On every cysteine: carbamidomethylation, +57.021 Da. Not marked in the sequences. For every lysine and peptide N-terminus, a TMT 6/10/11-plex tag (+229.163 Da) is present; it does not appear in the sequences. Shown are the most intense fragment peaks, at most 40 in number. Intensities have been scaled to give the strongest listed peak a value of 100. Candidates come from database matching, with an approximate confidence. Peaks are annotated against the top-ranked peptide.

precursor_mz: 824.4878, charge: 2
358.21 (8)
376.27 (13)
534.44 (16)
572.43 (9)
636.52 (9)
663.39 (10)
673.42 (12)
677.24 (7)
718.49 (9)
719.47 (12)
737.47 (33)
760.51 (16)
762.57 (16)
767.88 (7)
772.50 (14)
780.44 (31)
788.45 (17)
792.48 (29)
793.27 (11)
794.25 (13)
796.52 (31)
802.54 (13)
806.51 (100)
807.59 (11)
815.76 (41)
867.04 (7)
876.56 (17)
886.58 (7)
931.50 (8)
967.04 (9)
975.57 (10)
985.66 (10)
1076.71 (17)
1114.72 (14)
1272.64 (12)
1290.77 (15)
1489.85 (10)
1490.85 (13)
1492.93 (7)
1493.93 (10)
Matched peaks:
b(1) 358.21
y(1) 376.27
y(3) 534.44
b(3) 572.43
y(4) 663.39
b(4) 673.42
y(5) 762.57
b(5) 772.50
p-18(2+) 815.76
y(6) 876.56
b(6) 886.58
y(7) 975.57
b(7) 985.66
y(8) 1076.71
b(8) 1114.72
b(10) 1272.64
y(10) 1290.77
Best candidate: QTLTVNVEGTK
Certainty: 0.99
Mods: only the fixed ones
Elemental formula: C66[13C]8H128N16[15N]2O23
Error: +0.1 ppm
Matched intensity: 37%
Bonds covered: 8 of 10
Termini: one end was not made by the enzyme

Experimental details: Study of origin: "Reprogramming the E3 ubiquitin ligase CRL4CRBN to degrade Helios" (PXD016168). The sample analysed here came from Homo sapiens. The peptides come from proteins digested with trypsin. The spectra come from Orbitrap Fusion Lumos, and fragmentation was by CID. MS2 resolution: low (0.5 m/z tolerance).